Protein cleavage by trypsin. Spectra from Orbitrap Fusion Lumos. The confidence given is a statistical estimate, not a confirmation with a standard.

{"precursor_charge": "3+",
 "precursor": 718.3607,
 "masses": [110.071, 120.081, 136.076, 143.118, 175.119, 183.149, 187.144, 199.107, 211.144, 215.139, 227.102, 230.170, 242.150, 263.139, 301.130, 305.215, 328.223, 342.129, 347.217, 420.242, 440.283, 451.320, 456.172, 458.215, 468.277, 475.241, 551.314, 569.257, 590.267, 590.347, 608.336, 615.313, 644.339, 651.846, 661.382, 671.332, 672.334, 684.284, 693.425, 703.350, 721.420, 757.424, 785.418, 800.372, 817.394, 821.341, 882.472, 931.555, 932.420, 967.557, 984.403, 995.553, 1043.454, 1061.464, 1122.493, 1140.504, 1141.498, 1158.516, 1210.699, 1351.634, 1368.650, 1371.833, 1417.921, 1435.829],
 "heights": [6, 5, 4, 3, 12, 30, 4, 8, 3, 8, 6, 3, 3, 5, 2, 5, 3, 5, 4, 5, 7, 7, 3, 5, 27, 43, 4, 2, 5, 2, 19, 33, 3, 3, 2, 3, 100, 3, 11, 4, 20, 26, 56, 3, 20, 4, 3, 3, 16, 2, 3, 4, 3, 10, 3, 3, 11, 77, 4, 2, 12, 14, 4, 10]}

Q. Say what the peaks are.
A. 175.119 [y1], 475.241 [y3], 590.267 [y4], 703.350 [y5], 817.394 [y6], 932.420 [y7], 1061.464 [y8], 1158.516 [y9], 1368.650 [y11], 468.277 [b1], 615.313 [b2], 672.334 [b3], 785.418 [b4], 882.472 [b5], 995.553 [b6], 458.215 [y3-NH3], 800.372 [y6-NH3], 1043.454 [y8-H2O], 1140.504 [y9-H2O], 1141.498 [y9-NH3], 1351.634 [y11-NH3], 551.314 [b2-CH4SO], 608.336 [b3-CH4SO], 721.420 [b4-CH4SO], 931.555 [b6-CH4SO], 440.283 [a1], 644.339 [a3], 757.424 [a4], 967.557 [a6], 183.149 [LP-CO internal], 199.107 [PE-CO internal], 211.144 [LP internal], 227.102 [PE internal], 301.130 [HY internal], 342.129 [PED internal], 456.172 [PEDN internal], 569.257 [PEDNL internal], 684.284 [PEDNLD internal], 110.071 [immonium H], 136.076 [immonium Y], 305.215 [whole tag]

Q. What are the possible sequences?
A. {"[TMTpro]-YM[Oxidation]GLPIPEDNLDHYR": "99%"}

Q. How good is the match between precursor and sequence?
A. Using the theoretical m/z of 718.3601, one obtains an error of +0.9 ppm.

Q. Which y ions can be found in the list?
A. y1, y3, y4, y5, y6, y7, y8, y9 and y11.